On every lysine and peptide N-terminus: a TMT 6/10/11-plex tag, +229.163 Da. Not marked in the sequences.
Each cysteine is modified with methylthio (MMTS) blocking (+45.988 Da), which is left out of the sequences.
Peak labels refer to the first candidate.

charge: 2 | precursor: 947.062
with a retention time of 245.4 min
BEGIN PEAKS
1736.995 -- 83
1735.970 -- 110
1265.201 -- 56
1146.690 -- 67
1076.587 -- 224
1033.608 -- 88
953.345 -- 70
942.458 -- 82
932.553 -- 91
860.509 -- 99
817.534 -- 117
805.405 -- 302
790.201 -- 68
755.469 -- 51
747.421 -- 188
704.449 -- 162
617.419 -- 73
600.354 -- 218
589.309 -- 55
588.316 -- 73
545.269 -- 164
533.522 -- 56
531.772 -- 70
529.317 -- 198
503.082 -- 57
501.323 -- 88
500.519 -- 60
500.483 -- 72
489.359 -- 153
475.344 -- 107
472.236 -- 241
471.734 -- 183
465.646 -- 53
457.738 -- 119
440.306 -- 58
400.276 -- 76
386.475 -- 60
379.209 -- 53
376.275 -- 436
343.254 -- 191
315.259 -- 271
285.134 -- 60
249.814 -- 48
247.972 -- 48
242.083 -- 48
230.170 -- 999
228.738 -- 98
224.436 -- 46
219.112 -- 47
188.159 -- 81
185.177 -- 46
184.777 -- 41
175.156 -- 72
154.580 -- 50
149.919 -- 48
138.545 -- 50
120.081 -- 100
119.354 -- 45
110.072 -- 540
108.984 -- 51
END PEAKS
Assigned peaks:
y1 +K 376.275
y2 +L 489.359
y3 +Q 617.419
y4 +S 704.449
y5 +L 817.534
y6 +D 932.553
y7 +T 1033.608
y8 +L 1146.690
b1 +I 343.254
b2 +G 400.276
b3 +E 529.317
b4 +A 600.354
b5 +F 747.421
b6 +L 860.509
b8 +TD 1076.587
a1 315.259
a3 501.323
immonium F 120.081
tag ion 230.170
Match: IGEAFLTDLSQLK
Conf.: confident
Mods: only the fixed ones
Elemental formula: C81[13C]8H147N17[15N]2O25
Calculated monoisotopic mass: 1892.1025 Da
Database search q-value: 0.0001
Source protein: Alpha-1,4 glucan phosphorylase (PYGB, G1SIB9)
Species: Oryctolagus cuniculus
Precursor neutral mass: 1892.109 Da
Order taken from the database: none

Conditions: The sample derives from Oryctolagus cuniculus. The study tests whether microflow LC-MS/MS can replace nanoflow LC-MS/MS for deep TMT-based proteomics, applied to rabbit left ventricular myocardium from severe daunorubicin-induced cardiomyopathy. Three daunorubicin-treated and three saline control rabbits were TMT-labelled, pooled, and analysed after 1D or 2D (high-pH fractionation) separation. LV myocardium lysed in SDC/urea, TCEP/MMTS, acetone precipitation, Lys-C/trypsin digestion, TMT 10-plex labelling and pooling, high-pH reversed-phase fractionation, microflow (HALO C18, 1 mm) or nanoflow LC on Q Exactive Plus, positive mode MS2. Sample details: strain: New Zealand White; material: left ventricular myocardium; tmt channels: daunorubicin-treated and saline control, 3 animals each. Protease for the digest: trypsin. Fragment ions were generated by HCD.